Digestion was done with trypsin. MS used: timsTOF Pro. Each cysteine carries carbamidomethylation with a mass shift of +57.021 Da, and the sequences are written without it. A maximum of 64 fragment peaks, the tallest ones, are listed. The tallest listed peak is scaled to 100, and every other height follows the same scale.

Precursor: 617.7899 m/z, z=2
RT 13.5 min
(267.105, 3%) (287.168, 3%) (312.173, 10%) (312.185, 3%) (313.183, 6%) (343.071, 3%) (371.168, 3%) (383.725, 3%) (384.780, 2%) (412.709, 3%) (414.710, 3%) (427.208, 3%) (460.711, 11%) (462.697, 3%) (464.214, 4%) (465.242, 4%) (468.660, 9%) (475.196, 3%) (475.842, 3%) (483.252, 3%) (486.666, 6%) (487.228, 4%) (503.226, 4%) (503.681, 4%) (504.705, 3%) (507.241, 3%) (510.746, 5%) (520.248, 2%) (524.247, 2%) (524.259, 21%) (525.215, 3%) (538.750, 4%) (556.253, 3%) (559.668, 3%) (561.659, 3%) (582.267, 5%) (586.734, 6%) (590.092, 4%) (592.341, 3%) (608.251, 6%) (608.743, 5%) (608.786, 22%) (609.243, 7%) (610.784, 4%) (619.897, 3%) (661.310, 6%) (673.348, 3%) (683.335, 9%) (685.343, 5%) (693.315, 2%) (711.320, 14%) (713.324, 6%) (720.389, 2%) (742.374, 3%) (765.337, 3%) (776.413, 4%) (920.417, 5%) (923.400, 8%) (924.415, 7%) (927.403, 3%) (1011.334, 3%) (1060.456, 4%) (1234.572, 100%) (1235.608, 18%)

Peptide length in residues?
11 residues long.

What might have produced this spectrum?
ASGVCVHPDHR - 99%

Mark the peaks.
312.17  y2
427.21  y3
460.71  y7^2
475.20  b5
524.26  y4
538.75  y9^2
556.25  b6-H2O
582.27  y10^2
608.79  precursor-H2O^2
661.31  y5
693.32  b7-H2O
711.32  b7
742.37  y6-H2O
920.42  y7
923.40  b9
1060.46  b10
1234.57  precursor

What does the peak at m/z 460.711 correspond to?
The ion y7^2 accounts for m/z 460.711: the last 7 residues (CVHPDHR), charge 2+.

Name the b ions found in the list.
b5, b7, b9 and b10.

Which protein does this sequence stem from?
Acetyltransferase (CCNA_02731, A0A0H3CCY3), residues 160 to 170.